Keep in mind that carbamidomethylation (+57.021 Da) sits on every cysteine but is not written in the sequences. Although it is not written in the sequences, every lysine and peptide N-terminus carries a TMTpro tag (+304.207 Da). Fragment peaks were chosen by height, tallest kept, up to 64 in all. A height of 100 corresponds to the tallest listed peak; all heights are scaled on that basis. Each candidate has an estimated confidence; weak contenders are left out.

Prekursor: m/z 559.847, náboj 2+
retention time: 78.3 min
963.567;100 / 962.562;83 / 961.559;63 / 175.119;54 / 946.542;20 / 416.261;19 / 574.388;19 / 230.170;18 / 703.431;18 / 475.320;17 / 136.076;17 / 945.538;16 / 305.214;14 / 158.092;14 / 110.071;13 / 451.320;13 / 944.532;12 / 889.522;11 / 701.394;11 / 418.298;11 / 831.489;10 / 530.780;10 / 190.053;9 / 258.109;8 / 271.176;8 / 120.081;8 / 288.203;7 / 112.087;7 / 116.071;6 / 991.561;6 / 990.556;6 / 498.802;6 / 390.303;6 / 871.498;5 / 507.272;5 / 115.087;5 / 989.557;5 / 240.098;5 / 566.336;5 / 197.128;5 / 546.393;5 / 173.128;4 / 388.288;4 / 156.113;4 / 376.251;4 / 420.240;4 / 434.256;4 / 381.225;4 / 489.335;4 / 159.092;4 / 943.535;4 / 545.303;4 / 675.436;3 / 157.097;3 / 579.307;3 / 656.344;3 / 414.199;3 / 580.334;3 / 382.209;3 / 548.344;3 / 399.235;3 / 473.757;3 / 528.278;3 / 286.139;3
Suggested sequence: IGVEQIR
Certainty: 80%
Alternative assignments: LGVEQLR (prob. 15%)
The sequence fits with Ile and with Leu.
Observed mass: 1117.679 Da
Interpreted peaks, assuming the first:
ion	m/z
R-NH3 immonium	112.087
y1-NH3	158.092
y1	175.119
y2-NH3	271.176
int(GVE)	286.139
y2	288.203
cleaved tag	305.214
a1	390.303
y3-NH3	399.235
int(GVEQ)	414.199
y3	416.261
b1	418.298
b2	475.320
y4-NH3	528.278
y4	545.303
a3	546.393
b3	574.388
a4	675.436
y6	701.394
b4	703.431
b5	831.489

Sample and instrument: The sample was obtained from Homo sapiens. The digesting enzyme was trypsin. Spectra were recorded on Orbitrap Exploris 480 using HCD fragmentation.